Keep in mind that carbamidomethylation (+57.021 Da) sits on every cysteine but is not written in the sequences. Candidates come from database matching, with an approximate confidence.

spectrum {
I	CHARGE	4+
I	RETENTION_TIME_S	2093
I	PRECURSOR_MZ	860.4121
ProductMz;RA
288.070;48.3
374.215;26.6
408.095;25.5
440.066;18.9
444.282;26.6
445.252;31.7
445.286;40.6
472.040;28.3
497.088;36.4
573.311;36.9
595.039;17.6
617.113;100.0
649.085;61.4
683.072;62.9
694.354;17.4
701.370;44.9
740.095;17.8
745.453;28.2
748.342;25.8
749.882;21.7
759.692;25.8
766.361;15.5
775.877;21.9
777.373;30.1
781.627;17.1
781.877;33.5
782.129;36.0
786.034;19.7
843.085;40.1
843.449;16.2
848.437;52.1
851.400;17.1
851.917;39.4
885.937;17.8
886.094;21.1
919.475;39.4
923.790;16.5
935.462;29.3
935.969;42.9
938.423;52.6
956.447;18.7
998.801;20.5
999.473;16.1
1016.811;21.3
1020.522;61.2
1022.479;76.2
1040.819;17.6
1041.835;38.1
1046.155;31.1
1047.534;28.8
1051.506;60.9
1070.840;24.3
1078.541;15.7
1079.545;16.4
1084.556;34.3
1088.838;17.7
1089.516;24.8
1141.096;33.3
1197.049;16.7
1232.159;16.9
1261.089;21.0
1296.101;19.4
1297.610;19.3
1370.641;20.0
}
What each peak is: 374.22 = y3+ | 445.25 = y4+ | 573.31 = y5+ | 701.37 = y6+ | 766.36 = b7-H2O+ | 781.63 = y29++++ | 781.88 = y29++++ iso1 | 782.13 = y29++++ iso2 | 848.44 = y7+ | 919.48 = y8+ | 956.45 = y18-NH3++ | 1041.84 = y29+++ | 1047.53 = y9+ | 1070.84 = y30+++ | 1078.54 = b10-H2O+ | 1079.55 = b10-H2O+ iso1 | 1296.10 = b25++
Assignment: EVSPEELAQLTQQGGNHSAEQSAQAFQQAAQR
Reliability: 0.90
PTMs: none | Theoretical neutral mass: 3437.6196 Da | Precursor mass error: -0.1 ppm | Share of listed intensity explained: 25% | Neutral mass: 3437.619 Da

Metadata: The sample was obtained from Staphylococcus aureus. Conditions of this sample: strain: USA300 JE2; material: cells; medium: tryptic soy agar with 100 mM MgCl2; time: 24 h growth; extract: streptavidin enrichment of probe-labelled proteins. The proteins underwent trypsin digestion. Run on LTQ Orbitrap, fragmented with CID.